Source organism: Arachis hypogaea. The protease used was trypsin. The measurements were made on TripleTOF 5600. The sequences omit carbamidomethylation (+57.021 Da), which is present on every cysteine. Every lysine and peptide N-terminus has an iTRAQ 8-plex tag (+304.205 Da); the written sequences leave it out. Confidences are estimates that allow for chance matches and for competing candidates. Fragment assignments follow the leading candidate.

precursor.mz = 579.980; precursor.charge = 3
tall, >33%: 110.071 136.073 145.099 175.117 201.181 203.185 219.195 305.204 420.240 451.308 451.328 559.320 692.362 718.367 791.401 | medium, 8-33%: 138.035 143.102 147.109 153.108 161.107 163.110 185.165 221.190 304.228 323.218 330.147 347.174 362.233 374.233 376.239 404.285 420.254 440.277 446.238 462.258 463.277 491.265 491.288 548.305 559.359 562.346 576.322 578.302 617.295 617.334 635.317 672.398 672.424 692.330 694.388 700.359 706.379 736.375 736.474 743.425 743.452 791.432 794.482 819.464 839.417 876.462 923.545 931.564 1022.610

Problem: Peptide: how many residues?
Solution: 15 residues.

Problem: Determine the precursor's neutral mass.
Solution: That works out to 1736.918 Da: (m/z − 1.00728) × 3.

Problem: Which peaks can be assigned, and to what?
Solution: y1 (175.117), b1 (420.240), y5 (559.320), b5-H2O (718.367), b3 (548.305), y6 (672.398), y4 (446.238), y3-NH3 (330.147), y7 (743.452), b5 (736.375), a2 (463.277), y3 (347.174)

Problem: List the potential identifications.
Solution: DAGSTASTAILVGDR, 0.99

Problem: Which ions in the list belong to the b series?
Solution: b1, b3 and b5.

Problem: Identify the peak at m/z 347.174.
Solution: m/z 347.174 is due to y3, that is, the last 3 residues (GDR), charge 1+.

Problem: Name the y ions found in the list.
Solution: y1, y3, y4, y5, y6 and y7.